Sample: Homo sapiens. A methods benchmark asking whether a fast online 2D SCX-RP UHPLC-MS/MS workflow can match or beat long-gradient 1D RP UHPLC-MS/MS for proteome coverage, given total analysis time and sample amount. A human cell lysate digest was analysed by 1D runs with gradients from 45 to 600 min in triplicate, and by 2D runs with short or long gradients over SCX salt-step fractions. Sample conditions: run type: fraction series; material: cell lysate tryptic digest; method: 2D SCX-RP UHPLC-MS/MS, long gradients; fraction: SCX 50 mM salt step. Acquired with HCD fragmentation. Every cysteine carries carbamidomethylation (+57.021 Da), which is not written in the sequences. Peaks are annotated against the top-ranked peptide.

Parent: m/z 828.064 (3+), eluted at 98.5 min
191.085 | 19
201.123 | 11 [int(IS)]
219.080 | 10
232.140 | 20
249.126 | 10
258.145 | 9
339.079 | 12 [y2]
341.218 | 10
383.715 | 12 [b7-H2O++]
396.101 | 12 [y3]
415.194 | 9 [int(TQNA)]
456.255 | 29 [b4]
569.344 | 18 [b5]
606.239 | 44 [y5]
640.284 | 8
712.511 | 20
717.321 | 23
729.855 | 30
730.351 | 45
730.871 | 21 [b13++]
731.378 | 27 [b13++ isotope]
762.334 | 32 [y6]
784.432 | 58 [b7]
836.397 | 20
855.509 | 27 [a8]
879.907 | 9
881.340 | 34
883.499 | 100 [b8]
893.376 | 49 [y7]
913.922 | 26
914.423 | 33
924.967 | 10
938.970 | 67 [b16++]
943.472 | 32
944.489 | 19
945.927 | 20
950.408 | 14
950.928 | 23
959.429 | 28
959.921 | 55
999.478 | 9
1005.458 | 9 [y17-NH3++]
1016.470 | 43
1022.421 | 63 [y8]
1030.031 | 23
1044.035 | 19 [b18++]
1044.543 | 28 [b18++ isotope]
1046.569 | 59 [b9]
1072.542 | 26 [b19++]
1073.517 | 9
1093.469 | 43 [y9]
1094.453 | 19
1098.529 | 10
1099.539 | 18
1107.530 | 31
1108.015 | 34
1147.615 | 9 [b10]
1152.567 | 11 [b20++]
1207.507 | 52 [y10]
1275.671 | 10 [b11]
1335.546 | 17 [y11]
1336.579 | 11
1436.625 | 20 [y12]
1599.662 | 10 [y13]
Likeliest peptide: RIADISQVYTQNAEMRPLGCC - 0.99
Modified residues: only the fixed ones
Molecular formula: C102H168N32O34S3
Calculated mass: 2481.1563 Da
Share of listed intensity explained: 55%
Protein match: Proteasome subunit alpha type-6 (PSMA6, P60900)
Protein's organism: Homo sapiens
Residues the ladder does not order: R1-D4, S6-Q7, P17-L18